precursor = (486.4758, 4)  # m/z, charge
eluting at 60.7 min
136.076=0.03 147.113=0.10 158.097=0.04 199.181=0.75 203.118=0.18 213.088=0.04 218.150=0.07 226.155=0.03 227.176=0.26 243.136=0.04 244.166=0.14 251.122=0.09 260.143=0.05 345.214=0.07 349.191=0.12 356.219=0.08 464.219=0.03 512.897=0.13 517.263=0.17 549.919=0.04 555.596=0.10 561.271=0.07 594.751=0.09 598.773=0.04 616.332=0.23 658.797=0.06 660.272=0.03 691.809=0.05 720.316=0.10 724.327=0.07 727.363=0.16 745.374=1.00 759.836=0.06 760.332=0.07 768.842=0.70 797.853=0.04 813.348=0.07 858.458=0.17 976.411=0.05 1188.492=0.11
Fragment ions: {"y1 +K": 147.113, "y2 +A": 218.150, "y3 +M": 349.191, "y4 +D": 464.219, "y5 +P": 561.271, "y10^2": 598.773, "y13^2 +GGE": 720.316, "y14^2 +P": 768.842, "y14^3": 512.897, "y15^3 +K": 555.596, "b12^2": 691.809, "b14^2 +PD": 797.853, "y14-18^2": 759.836, "y14-17^2": 760.332, "a2": 251.122, "imm. Y": 136.076}
Sequence: FMKPGGENSRDYPDMAK
Assignment confidence: 99%
Runners-up: none close
Modifications: none; Chemical formula: C83H127N23O27S2; Mass error: +1.4 ppm; Explained intensity: 32%; Bonds covered: 9 of 16; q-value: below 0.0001; Taxon: Mus musculus; Stretches of unproven order: F1-M2, G5-E7, N8-Y12

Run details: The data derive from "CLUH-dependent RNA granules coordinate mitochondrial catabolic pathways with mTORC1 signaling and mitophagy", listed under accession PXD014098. Source species: Mus musculus. The sample: material: primary hepatocytes; genotype: liver-specific Cluh knockout. Protease used: trypsin. Instrument: Q Exactive (fragmentation by HCD).